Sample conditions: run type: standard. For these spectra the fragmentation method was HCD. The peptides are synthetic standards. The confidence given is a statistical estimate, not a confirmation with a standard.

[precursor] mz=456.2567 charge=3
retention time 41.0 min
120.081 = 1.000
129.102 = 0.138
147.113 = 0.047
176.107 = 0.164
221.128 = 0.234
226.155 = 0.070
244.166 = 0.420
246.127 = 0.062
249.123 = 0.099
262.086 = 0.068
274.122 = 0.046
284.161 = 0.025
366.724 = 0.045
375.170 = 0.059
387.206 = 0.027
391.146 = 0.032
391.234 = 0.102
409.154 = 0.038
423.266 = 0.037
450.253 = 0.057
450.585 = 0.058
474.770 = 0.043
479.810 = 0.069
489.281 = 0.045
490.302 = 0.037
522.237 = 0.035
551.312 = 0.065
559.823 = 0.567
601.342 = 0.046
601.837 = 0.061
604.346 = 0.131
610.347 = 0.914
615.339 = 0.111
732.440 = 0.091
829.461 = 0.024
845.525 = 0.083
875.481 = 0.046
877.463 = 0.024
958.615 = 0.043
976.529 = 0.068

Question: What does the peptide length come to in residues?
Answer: It contains 11 residues.

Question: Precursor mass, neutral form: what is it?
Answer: 1365.748 Da, calculated as (m/z − 1.00728) × 3.

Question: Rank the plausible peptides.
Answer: FTC[Carbamidomethyl]LLKNVFPK
Chance of being right: 99%

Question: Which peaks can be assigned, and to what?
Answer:
mz,ion
120.081,imm(F)
129.102,y1-H2O
147.113,y1
221.128,a2
226.155,y2-H2O
244.166,y2
246.127,int C[Carbamidomethyl]L-CO
249.123,b2
262.086,int TC[Carbamidomethyl]
274.122,int C[Carbamidomethyl]L
366.724,y6^2+
375.170,int TC[Carbamidomethyl]L
387.206,int C[Carbamidomethyl]LL
391.146,b3-H2O
391.234,y3
409.154,b3
423.266,y7^2+
450.253,prec-H2O^3+
450.585,prec-NH3^3+
479.810,y8^2+
489.281,int KNVF
490.302,y4
522.237,b4
551.312,y9-NH3^2+
559.823,y9^2+
601.342,y10-H2O^2+
601.837,y10-NH3^2+
604.346,y5
610.347,y10^2+
732.440,y6
845.525,y7
877.463,b7
958.615,y8
976.529,b8